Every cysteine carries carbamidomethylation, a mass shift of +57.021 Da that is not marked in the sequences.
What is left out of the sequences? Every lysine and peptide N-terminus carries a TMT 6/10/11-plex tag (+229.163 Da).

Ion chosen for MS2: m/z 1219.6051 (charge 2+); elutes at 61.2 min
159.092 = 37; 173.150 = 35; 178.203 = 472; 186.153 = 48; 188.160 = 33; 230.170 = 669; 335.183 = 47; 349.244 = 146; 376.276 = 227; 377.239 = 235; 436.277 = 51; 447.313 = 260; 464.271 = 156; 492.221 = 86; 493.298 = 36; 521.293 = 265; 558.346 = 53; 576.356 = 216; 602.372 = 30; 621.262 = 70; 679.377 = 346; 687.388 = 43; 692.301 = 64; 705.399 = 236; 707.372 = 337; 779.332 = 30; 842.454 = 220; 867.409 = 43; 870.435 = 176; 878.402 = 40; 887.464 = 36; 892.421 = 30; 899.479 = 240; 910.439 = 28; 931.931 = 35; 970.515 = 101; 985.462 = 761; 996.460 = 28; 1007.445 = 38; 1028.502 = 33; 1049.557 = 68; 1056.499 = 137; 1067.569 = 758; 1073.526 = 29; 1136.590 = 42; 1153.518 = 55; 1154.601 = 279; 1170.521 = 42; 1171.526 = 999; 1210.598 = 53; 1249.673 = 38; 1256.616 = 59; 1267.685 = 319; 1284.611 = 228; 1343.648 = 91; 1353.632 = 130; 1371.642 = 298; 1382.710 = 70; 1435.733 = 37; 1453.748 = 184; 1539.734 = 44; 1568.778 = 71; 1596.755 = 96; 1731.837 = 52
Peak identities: 376.276 is y1 +K, 447.313 is y2 +A, 576.356 is y3 +E, 705.399 is y4 +E, 842.454 is y5 +H, 899.479 is y6 +G, 970.515 is y7 +A, 1067.569 is y8 +P, 1154.601 is y9 +S, 1267.685 is y10 +L, 1382.710 is y11 +D, 1453.748 is y12 +A, 1568.778 is y13 +D, 1731.837 is y14 +Y, 377.239 is b1 +F, 464.271 is b2 +S, 521.293 is b3 +G, 707.372 is b4 +W, 870.435 is b5 +Y, 985.462 is b6 +D, 1056.499 is b7 +A, 1171.526 is b8 +D, 1284.611 is b9 +L, 1371.642 is b10 +S, 1539.734 is b12 +PA, 1596.755 is b13 +G, 867.409 is b14^2 +H, 931.931 is b15^2 +E, 996.460 is b16^2 +E, 558.346 is y3-H2O, 687.388 is y4-H2O, 1049.557 is y8-H2O, 1136.590 is y9-H2O, 1249.673 is y10-H2O, 1435.733 is y12-H2O, 1153.518 is b8-H2O, 1353.632 is b10-H2O, 349.244 is a1, 436.277 is a2, 493.298 is a3, 679.377 is a4, 1028.502 is a7, 1256.616 is a9, 1343.648 is a10, 1210.598 is prec-H2O^2, 492.221 is internal PAGHE, 621.262 is internal PAGHEE, 159.092 is Imm-W, 230.170 is tag ion
Likeliest peptide: FSGWYDADLSPAGHEEAK, probability 99%
PTMs: only the fixed ones | Molecular formula: C105[13C]8H162N24[15N]2O34 | Error: +0.0 ppm | Share of listed intensity explained: 90% | Bond coverage: 17 of 17 | From protein: Phosphoglycerate mutase 1 (Pgam1, Q9DBJ1) | Organism: Mus musculus | Neutral mass: 2437.196 Da

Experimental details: The origin of the sample is Mus musculus. Proteins were subjected to digestion with trypsin. How were the spectra acquired? On Orbitrap Fusion Lumos, using HCD.